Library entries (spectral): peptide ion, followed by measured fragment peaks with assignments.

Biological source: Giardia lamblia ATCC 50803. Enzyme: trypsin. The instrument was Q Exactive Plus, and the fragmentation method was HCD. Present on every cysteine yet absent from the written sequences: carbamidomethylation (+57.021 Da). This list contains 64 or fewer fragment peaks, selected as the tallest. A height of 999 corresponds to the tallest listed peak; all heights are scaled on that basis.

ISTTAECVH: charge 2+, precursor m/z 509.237
72.08 115 imm(V)
74.06 104 imm(T)
84.04 106 imm(E-H2O)
84.08 148
86.10 999 imm(L/I)
87.06 33
101.07 82
102.06 49 imm(E)
104.05 26
105.07 32
110.07 103 imm(H)
120.08 29
129.10 208
130.09 42
133.04 22 imm(C(cam))
136.08 99
143.12 33
147.11 82
155.08 24 TA-H2O internal
155.12 23
156.08 159 y1
157.10 24
159.08 32
171.08 28
173.09 35 TA internal
173.13 138 a2
175.12 66
183.11 37 b2-H2O
185.09 49 TT-H2O internal
185.17 62
186.12 28
187.11 58
187.14 42
193.10 47
199.07 26
199.18 31
201.12 102 b2
203.10 25 TT internal
215.14 52
216.10 57
242.15 28
255.15 50 y2
284.16 31 b3-H2O
322.16 22
370.69 65
378.16 24
391.17 36
400.17 25 y7-H2O^2+
415.18 51 y3
434.69 47
544.22 57 y4
615.26 100 y5
634.34 58
643.32 55
662.36 51
675.36 23
716.30 74 y6
733.41 46
740.37 40
791.40 27
803.45 41
817.35 65 y7
868.36 26
904.37 78 y8
Confidence in the match: almost certain, 99%

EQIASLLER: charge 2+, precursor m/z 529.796
74.06 47
84.05 126 imm(E-H2O)
84.08 104
86.10 999 imm(L/I)
87.06 47
88.04 93
100.08 22
101.07 46 imm(Q)
102.06 119 a1
104.05 25
110.07 108
120.08 183
127.09 25
129.07 125
129.10 165
130.09 48
133.04 28
136.08 90
141.10 35
143.12 42
147.08 72
147.11 79
157.13 39 IA-CO internal
169.10 40
171.11 30
173.13 89 SL-CO internal
175.12 152 y1
185.13 25 IA internal
185.16 87
186.12 172
187.14 86
197.13 41
199.18 62
201.12 76 SL internal
212.10 59
213.16 29
214.12 30
215.14 72
217.13 22
223.07 25
229.12 34
233.17 28
240.10 230 b2-H2O
241.08 35 b2-NH3
245.13 31
258.11 141 b2
286.14 40
294.18 56
304.16 43 y2
308.16 22
310.21 44
325.19 65
329.16 24
353.18 111 b3-H2O
417.25 62 y3
490.26 26
538.30 90
617.36 243 y5
619.30 52
688.40 357 y6
732.39 53
801.48 242 y7
845.48 52
846.46 51
Confidence in the match: almost certain, 99%

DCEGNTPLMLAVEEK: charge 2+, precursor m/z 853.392
120.08 689
129.10 269 y1-H2O
130.09 90 y1-NH3
133.04 104 imm(C(cam))
133.06 426
136.08 304
147.11 282 y1
159.08 97
169.13 112
171.11 108 AV internal
173.13 143
175.12 211
185.06 121
185.16 103
197.13 141
199.07 136
201.12 193
207.11 117
211.14 89 PL internal
215.14 132
216.10 184 NT internal
230.08 102
235.11 96
248.07 146 a2
251.10 84
258.14 173 y2-H2O
259.04 111
273.12 114 GNT internal
276.06 575 b2
276.15 195 y2
290.08 109 CE internal
314.10 311
348.12 225
366.13 92
387.19 237 y3-H2O
405.11 185 b3
405.20 191 y3
443.29 184
462.13 91 b4
504.27 249 y4
526.30 137 PLMLA internal
575.30 362 y5
602.33 100
625.37 86 PLMLAV internal
677.22 213 b6
688.39 257 y6
788.37 106
789.36 94
819.43 210 y7
835.39 85
835.86 95
844.37 186
844.86 409
955.94 88
1029.57 999 y9
1071.53 167
1072.51 105
1130.61 233 y10
1192.55 284
1214.49 148
1244.66 108 y11
1284.66 121 y12-NH3
1301.68 250 y12
1430.73 116 y13
Confidence in the match: almost certain, 99%

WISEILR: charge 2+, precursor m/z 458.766
70.07 185
72.08 292
74.06 35
84.04 66 imm(E-H2O)
84.08 73
86.10 999 imm(L/I)
87.06 36
88.04 28
89.06 62
99.06 34
101.07 60
102.06 63 imm(E)
104.05 44
110.07 44
120.08 215
129.10 97
130.07 63
130.09 32
132.08 102
133.09 42
136.08 120
141.10 138
143.12 38
147.08 48
147.11 39
159.09 221 imm(W)
166.09 30
170.06 175
173.13 192
175.12 166 y1
185.16 55
187.09 143
195.10 38
199.18 89
200.14 70
201.12 115
213.16 37
215.14 25
227.15 47
227.18 57
229.12 38
230.13 37
231.17 49
233.16 43
239.09 25
255.15 170
258.12 25
271.18 25 y2-NH3
272.18 396 a2
283.14 35
288.20 29 y2
300.17 68 b2
304.16 33
330.17 34 ISE internal
401.29 54 y3
436.25 28
444.26 53
487.30 42
530.33 41 y4
617.36 413 y5
618.35 245
656.42 35
730.45 116 y6
804.41 25
Confidence in the match: almost certain, 99%